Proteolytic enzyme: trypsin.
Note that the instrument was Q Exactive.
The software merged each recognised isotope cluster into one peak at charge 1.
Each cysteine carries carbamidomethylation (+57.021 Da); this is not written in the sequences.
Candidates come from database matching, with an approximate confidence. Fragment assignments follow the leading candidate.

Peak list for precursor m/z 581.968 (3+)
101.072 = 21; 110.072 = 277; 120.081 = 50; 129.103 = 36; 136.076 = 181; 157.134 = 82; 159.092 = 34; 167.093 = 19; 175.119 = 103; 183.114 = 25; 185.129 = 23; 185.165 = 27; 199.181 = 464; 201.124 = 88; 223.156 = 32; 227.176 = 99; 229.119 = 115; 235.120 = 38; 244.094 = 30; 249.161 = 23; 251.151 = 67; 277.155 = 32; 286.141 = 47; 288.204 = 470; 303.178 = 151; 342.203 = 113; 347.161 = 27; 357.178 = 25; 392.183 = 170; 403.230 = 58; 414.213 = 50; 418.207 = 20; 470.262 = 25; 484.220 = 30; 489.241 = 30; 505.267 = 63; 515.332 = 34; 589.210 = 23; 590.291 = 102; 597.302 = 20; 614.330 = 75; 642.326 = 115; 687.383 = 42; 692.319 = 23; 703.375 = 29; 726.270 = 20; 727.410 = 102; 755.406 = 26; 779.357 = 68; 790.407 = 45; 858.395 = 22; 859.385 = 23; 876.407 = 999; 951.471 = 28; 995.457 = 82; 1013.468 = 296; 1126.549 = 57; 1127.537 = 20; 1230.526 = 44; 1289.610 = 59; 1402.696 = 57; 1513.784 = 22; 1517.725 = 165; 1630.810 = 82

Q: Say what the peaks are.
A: 175.119 [y1], 288.204 [y2], 403.230 [y3], 692.319 [y6], 779.357 [y7], 876.407 [y8], 1013.468 [y9], 1126.549 [y10], 1289.610 [y11], 1402.696 [y12], 1517.725 [y13], 1630.810 [y14], 227.176 [b2], 342.203 [b3], 858.395 [y8-H2O], 859.385 [y8-NH3], 995.457 [y9-H2O], 199.181 [a2], 201.124 [internal LD-CO], 223.156 [internal LH-CO], 229.119 [internal LD], 235.120 [internal HP], 249.161 [internal LY-CO], 251.151 [internal LH], 277.155 [internal LY], 392.183 [internal DLY], 414.213 [internal YLH], 505.267 [internal LDLY], 589.210 [internal PSSSDD], 110.072 [immonium H], 136.076 [immonium Y]

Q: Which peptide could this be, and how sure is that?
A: LLDLYLHPSSSDDLR
Conf.: 99%

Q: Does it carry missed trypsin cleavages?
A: Zero missed sites.